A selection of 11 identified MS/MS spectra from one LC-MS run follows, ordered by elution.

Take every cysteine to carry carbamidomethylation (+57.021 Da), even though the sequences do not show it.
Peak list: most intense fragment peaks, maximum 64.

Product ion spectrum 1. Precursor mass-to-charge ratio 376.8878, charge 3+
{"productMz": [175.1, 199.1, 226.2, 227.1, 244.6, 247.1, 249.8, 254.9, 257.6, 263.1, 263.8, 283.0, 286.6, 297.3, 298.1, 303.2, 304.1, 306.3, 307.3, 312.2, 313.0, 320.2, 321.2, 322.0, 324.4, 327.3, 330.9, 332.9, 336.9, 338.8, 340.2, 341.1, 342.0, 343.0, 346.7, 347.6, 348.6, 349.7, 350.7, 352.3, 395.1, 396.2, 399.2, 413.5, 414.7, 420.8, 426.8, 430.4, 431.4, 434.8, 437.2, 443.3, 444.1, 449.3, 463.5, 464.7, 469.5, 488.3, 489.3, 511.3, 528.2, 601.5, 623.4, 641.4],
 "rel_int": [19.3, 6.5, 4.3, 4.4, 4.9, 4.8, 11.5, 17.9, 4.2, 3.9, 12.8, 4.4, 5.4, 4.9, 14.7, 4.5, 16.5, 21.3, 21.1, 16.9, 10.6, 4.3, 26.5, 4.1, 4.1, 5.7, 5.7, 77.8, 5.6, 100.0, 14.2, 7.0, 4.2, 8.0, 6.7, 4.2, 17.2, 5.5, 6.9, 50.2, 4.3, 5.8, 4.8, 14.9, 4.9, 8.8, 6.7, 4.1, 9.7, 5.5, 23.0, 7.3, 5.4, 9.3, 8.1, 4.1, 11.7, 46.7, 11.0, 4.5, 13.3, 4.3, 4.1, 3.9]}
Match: DQRKLIAER
ID confidence: secure, 99%
Chemical formula: C47H85N17O15
Matched intensity: 34%
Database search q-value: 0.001
Neutral mass: 1127.642 Da
Fragment annotation: y8+++ at 338.8, y4+ at 488.3, b5++ at 321.2, y1+ at 175.1, b5-H2O++ at 312.2, y2+ at 304.1, b7++ at 413.5, b4+ at 528.2, y4+ iso1 at 489.3, b5+ at 641.4

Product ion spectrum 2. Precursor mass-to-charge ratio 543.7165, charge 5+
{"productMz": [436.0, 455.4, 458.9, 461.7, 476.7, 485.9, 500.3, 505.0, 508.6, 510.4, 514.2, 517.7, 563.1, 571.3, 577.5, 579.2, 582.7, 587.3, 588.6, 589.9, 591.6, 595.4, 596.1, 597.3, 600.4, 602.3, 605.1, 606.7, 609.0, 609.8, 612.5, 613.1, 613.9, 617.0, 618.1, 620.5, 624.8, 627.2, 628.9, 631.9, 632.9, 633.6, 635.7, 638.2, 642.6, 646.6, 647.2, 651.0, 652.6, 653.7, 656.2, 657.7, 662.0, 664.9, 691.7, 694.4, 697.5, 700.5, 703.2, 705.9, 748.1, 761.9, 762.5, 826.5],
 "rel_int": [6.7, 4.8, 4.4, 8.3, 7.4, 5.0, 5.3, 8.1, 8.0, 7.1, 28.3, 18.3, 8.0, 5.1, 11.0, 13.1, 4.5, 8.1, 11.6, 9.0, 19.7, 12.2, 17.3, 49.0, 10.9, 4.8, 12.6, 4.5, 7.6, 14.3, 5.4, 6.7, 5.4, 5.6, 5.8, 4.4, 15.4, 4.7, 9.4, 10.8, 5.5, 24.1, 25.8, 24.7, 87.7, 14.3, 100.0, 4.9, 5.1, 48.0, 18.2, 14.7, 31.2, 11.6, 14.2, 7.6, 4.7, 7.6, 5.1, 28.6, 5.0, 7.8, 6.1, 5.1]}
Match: ANLRTQKRLAASVLKCGKRKVWM
ID confidence: probable, 90%
Chemical formula: C118H208N40O29S2
Matched intensity: 5%
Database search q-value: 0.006
Neutral mass: 2713.546 Da
Fragment annotation: y10++ at 653.7

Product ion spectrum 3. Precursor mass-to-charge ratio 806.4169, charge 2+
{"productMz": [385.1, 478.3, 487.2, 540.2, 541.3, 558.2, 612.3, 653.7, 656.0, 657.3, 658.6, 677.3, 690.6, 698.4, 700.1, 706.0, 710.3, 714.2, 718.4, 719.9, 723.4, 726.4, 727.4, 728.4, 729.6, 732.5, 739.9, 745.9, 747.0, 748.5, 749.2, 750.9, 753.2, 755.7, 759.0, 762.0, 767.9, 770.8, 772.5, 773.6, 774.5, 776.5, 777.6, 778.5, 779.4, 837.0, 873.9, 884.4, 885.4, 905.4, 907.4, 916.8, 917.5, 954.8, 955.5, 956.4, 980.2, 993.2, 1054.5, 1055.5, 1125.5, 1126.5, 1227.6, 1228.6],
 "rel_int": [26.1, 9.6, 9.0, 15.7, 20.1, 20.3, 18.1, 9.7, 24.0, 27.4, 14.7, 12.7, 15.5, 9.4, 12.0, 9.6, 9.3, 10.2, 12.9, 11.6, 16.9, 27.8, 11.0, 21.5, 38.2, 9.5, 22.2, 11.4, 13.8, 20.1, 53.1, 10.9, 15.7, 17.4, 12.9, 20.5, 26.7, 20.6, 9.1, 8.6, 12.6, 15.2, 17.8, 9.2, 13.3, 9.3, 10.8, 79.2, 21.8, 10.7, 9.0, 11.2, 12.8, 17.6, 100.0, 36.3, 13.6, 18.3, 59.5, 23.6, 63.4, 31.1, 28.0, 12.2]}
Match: DWGKAVASANARPPTA
ID confidence: secure, 99%
Chemical formula: C70H110N22O22
Matched intensity: 57%
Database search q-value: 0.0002
Neutral mass: 1610.819 Da
Fragment annotation: y10+ at 955.5, y9+ at 884.4, y12+ at 1125.5, y11+ at 1054.5, y15++ at 749.2, y10+ iso1 at 956.4, y12+ iso1 at 1126.5, b12+ at 1227.6, y7+ at 726.4, b6+ at 657.3, y4+ at 385.1, y14++ at 656.0, y11+ iso1 at 1055.5, y9+ iso1 at 885.4, b7+ at 728.4, b5+ at 558.2, y5+ at 541.3, y6+ at 612.3, b5-H2O+ at 540.2, b12+ iso1 at 1228.6, y7+ iso1 at 727.4, y10++ at 478.3, b7-H2O+ at 710.3, b4+ at 487.2

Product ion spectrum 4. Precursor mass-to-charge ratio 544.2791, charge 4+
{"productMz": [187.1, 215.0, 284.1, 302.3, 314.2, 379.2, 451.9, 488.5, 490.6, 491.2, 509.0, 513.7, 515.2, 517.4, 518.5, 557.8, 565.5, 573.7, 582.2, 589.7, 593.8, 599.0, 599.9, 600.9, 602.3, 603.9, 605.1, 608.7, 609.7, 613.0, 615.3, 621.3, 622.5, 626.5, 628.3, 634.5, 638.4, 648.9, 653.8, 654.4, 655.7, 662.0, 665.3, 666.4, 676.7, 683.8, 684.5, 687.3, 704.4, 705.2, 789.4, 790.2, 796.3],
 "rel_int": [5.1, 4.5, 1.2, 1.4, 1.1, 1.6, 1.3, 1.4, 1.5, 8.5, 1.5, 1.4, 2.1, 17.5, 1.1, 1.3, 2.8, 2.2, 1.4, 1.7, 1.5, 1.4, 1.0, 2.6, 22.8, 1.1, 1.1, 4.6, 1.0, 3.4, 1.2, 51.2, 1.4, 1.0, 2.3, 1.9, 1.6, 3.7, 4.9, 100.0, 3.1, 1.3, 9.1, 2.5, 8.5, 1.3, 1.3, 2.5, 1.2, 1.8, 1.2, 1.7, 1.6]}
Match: DVVGPEGLVYAVEFSHRSGR
ID confidence: probable, 90%
Chemical formula: C96H148N28O30
Matched intensity: 63%
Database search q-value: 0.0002
Neutral mass: 2173.087 Da
Fragment annotation: b7+ or y18+++ at 654.4, y17+++ at 621.3, y16+++ at 602.3, b13++ at 665.3, a2+ at 187.1, y19+++ at 687.3, y10++ at 573.7, b10++ at 515.2

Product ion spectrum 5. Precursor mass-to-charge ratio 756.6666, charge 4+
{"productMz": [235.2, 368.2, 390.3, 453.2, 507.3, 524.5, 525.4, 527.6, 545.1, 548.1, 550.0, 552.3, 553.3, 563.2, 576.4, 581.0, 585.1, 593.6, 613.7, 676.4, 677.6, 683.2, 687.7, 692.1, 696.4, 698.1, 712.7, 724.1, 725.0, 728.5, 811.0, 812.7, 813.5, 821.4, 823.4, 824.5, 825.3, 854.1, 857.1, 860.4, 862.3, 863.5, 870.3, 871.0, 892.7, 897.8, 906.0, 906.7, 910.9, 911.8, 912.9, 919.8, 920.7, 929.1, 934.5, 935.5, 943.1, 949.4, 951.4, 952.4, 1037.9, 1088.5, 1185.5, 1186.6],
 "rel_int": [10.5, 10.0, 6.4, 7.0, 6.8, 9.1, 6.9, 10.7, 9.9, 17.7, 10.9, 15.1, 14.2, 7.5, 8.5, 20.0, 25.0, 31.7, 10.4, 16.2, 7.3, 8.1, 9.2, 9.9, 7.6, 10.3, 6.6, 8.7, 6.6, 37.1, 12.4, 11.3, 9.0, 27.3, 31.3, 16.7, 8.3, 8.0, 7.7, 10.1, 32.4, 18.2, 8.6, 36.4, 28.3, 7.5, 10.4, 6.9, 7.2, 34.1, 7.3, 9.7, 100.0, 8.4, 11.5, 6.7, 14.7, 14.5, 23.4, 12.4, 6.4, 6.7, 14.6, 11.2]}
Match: DVREVARRADILVFVVPHQFIERVC
ID confidence: secure, 99%
Chemical formula: C135H219N41O36S
Matched intensity: 31%
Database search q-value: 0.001
Neutral mass: 3022.637 Da
Fragment annotation: y9++ at 593.6, y6+ at 823.4, b14++ or b21+++ at 821.4, b10++ at 585.1, y7+ at 951.4, y6+ iso1 at 824.5, y5+ at 676.4, y9+ at 1185.5, b24+++ at 949.4, y7+ iso1 at 952.4, y7-NH3+ at 934.5, y9+ iso1 at 1186.6, b9++ at 527.6, b12++ at 698.1, y8++ or y4-H2O+ at 545.1, y4+ at 563.2, y5+ iso1 at 677.6, y7-NH3+ iso1 at 935.5, y8+ at 1088.5

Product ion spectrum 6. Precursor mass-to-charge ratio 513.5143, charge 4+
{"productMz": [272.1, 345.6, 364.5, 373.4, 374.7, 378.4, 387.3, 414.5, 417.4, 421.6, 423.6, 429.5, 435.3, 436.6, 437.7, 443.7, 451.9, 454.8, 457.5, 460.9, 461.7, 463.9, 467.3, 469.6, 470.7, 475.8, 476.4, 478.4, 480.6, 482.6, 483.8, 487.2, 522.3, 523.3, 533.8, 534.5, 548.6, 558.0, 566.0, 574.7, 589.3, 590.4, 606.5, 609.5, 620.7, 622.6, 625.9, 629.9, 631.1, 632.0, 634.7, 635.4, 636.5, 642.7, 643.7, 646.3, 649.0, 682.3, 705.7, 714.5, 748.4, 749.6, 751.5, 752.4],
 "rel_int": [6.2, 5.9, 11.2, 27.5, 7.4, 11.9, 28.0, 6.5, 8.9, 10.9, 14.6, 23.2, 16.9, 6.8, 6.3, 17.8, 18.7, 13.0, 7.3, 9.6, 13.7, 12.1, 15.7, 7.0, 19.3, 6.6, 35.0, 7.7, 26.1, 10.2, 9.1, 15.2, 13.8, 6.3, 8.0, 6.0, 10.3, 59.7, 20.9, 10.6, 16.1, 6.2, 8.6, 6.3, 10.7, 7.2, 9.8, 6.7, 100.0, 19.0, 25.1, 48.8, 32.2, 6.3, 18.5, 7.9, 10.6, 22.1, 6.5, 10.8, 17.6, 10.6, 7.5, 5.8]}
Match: DRYPGTTFIDHLIRFEA
ID confidence: secure, 99%
Chemical formula: C94H139N25O27
Matched intensity: 22%
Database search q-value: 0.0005
Neutral mass: 2050.028 Da
Fragment annotation: y10++ at 631.1, y5+ at 635.4, y6+ at 748.4, b5+ at 589.3, y4+ at 522.3, y4+ iso1 at 523.3, b2+ at 272.1, b5+ iso1 at 590.4

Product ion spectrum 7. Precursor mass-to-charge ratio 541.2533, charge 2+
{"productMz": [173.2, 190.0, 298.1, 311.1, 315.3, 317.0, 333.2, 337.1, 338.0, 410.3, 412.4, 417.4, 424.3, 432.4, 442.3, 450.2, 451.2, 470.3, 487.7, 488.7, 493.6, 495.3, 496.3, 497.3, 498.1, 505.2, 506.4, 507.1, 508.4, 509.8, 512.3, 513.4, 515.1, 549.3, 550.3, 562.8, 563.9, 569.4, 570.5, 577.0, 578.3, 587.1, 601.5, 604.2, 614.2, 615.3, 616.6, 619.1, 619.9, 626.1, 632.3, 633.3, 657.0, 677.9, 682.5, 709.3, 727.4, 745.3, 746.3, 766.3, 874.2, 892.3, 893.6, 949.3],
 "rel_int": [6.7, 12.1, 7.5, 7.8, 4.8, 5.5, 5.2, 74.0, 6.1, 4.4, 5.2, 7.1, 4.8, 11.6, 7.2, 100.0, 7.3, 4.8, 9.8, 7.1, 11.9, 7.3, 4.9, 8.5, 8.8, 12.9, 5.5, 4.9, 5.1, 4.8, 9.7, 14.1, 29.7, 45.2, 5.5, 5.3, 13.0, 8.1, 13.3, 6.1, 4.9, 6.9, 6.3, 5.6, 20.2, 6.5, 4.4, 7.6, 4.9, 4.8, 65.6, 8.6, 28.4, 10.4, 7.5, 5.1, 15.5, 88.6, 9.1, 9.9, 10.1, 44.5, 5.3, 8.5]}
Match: DTVGCVLFGN
ID confidence: secure, 99%
Chemical formula: C46H72N12O16S
Matched intensity: 62%
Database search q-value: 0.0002
Neutral mass: 1080.492 Da
Fragment annotation: y4+ at 450.2, b7+ at 745.3, y3+ at 337.1, b6+ at 632.3, y5+ at 549.3, b8+ at 892.3, b5-H2O+ at 515.1, b6-H2O+ at 614.2, b7-H2O+ at 727.4, y2+ at 190.0, y7+ at 766.3, b7+ iso1 at 746.3, b6+ iso1 at 633.3, b9+ at 949.3, b3-H2O+ at 298.1, y4+ iso1 at 451.2, b6-H2O+ iso1 at 615.3, y5+ iso1 at 550.3, y6+ at 709.3

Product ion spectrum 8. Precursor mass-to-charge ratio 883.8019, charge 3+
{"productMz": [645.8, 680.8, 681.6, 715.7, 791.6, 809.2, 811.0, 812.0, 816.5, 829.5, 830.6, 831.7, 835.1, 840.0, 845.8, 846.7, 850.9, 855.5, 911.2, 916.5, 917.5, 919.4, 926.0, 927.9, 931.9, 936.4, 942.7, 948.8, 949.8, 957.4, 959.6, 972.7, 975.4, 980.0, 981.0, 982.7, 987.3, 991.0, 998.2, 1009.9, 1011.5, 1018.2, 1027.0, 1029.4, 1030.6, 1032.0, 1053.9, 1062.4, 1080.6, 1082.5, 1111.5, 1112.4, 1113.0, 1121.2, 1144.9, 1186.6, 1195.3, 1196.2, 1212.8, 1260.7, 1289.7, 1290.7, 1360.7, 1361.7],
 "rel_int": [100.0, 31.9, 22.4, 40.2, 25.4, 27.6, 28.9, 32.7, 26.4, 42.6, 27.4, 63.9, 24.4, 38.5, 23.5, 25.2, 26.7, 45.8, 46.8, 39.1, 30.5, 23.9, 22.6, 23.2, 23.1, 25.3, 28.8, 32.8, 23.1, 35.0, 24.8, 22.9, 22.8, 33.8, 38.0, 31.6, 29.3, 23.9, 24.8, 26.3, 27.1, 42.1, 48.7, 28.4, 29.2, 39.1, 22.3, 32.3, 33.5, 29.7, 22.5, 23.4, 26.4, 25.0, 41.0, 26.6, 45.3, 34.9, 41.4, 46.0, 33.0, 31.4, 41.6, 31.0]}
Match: MRLNAEFLSQVPSFISPLKETEL
ID confidence: probable, 90%
Chemical formula: C120H193N29O36S
Matched intensity: 30%
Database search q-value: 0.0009
Neutral mass: 2648.384 Da
Fragment annotation: b11++ at 645.8, b16++ at 911.2, b21++ at 1195.3, y7+ at 829.5, y12+ at 1360.7, b20++ at 1144.9, y8+ at 916.5, b11+ at 1289.7, b9+ at 1062.4, y12++ at 680.8, b11+ iso1 at 1290.7, y12+ iso1 at 1361.7, b14++ at 811.0, y9+ at 1029.4, y7+ iso1 at 830.6, b8+ at 975.4

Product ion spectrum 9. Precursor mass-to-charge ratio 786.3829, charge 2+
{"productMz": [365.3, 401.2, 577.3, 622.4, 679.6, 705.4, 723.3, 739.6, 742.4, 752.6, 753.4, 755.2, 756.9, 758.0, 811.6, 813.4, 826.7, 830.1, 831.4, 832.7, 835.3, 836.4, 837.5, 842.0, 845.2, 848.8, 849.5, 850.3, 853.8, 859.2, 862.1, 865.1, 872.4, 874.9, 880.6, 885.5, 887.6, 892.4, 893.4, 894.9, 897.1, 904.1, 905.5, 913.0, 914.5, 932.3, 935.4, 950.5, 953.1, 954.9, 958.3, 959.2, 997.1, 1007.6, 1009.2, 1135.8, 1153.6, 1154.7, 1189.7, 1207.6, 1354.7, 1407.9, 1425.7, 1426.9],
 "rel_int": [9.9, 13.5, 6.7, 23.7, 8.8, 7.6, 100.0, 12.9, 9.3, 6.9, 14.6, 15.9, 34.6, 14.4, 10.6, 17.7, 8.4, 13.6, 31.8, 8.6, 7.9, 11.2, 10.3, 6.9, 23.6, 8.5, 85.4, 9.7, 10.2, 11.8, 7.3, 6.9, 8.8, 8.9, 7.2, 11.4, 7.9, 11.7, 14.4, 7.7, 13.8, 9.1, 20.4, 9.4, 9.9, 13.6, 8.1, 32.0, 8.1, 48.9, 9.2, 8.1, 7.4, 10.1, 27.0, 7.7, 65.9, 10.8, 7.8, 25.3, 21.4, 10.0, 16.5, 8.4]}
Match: DTTTPYGLTGSIFAQ
ID confidence: secure, 99%
Chemical formula: C70H106N16O25
Matched intensity: 48%
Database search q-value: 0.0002
Neutral mass: 1570.751 Da
Fragment annotation: y7+ at 723.3, b8+ at 849.5, y11+ at 1153.6, b9+ at 950.5, b8-H2O+ at 831.4, b12+ at 1207.6, y6+ at 622.4, b13+ at 1354.7, b14+ at 1425.7, y9+ at 893.4, b4-H2O+ at 401.2, y8+ at 836.4, y11+ iso1 at 1154.7, b10+ at 1007.6, y3+ at 365.3, b8+ iso1 at 850.3, b14+ iso1 at 1426.9, b12-H2O+ at 1189.7, y7-H2O+ at 705.4

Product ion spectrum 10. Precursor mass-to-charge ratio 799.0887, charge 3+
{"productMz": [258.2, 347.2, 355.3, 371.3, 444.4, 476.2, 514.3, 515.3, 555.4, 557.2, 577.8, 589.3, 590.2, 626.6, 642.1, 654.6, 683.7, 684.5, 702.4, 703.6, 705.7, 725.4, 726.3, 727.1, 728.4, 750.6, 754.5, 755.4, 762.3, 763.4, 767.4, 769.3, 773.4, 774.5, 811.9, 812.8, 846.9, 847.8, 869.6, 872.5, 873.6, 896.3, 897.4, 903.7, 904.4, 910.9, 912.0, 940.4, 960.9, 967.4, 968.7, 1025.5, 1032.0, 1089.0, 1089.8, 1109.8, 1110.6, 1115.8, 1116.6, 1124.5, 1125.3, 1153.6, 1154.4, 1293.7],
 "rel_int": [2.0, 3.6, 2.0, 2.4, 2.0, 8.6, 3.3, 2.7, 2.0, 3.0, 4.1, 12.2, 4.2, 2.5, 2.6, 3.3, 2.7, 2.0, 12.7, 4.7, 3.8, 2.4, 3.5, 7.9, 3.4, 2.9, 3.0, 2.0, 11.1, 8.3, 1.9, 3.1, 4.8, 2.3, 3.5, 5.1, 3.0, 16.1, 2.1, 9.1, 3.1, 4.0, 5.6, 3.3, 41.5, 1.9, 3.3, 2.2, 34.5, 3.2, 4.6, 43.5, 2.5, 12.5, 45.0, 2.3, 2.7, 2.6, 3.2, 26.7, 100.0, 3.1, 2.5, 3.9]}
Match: DAAQKPEQVWEQIVAILEKAE
ID confidence: secure, 99%
Chemical formula: C107H171N27O35
Matched intensity: 50%
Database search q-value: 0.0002
Neutral mass: 2394.244 Da
Fragment annotation: b18++ at 1025.5, b16++ at 904.4, b17++ at 960.9, b20++ at 1124.5, b15++ at 847.8, y6+ at 702.4, b19++ at 1089.0, y5+ at 589.3, b13++ at 762.3, y8+ at 872.5, y4+ at 476.2, y7+ at 773.4, y9-NH3+ at 968.7, y5+ iso1 at 590.2, y3+ at 347.2, b14++ at 811.9, b5+ at 514.3, b9+ at 967.4, y8+ iso1 at 873.6, b10+ at 1153.6, b10+ iso1 at 1154.4, y7+ iso1 at 774.5, b3+ at 258.2

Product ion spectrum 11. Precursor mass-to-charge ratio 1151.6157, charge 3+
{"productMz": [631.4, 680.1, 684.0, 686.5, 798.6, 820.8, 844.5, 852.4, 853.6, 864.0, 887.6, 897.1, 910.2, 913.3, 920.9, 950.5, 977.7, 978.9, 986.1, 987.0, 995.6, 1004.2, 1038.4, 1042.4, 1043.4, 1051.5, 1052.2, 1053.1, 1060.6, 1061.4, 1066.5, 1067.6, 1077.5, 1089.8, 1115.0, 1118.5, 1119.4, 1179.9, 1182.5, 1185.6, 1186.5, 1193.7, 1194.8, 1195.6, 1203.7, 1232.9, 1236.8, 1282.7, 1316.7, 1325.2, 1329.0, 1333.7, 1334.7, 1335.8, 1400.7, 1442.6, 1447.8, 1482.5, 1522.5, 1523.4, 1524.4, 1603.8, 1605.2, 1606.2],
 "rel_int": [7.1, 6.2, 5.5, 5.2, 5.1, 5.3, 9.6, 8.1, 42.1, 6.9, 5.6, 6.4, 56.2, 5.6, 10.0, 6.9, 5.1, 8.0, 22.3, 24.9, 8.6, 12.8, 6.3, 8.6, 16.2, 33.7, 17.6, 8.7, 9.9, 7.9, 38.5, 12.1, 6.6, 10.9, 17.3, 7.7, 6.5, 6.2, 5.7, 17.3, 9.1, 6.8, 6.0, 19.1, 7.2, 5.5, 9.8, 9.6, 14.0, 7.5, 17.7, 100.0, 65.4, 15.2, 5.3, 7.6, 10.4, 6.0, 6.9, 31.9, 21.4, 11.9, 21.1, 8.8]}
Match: DMRLSAGAGFIYPLAAAISTIPGLPTKPAYYNI
ID confidence: probable, 90%
Chemical formula: C161H250N38O44S
Matched intensity: 47%
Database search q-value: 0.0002
Neutral mass: 3451.825 Da
Fragment annotation: y12+ at 1333.7, y12+ iso1 at 1334.7, y17++ or b18++ at 910.2, b17++ at 853.6, y9+ at 1066.5, b21-H2O++ at 1051.5, b24-NH3++ or b24-H2O++ at 1185.6, y12-NH3+ at 1316.7, b20++ at 1004.2, y9+ iso1 at 1067.6, y31++ at 1603.8, b21++ at 1060.6, y11+ at 1236.8, b17-H2O++ at 844.5, b12+ at 1282.7

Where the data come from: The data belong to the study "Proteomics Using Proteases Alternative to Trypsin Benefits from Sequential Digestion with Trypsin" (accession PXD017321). Species sampled: Schizosaccharomyces pombe OY26. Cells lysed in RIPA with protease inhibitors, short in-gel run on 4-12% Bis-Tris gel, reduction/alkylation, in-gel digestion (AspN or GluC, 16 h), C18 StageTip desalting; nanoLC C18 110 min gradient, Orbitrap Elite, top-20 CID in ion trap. The sample: strain: oy26; material: whole cell lysate; extract: in-gel digest with AspN. The proteins were cleaved with Asp-N. Instrument used: LTQ Orbitrap Elite. Fragmentation used: CID. Low-resolution MS/MS; allow 0.5 m/z on fragment masses.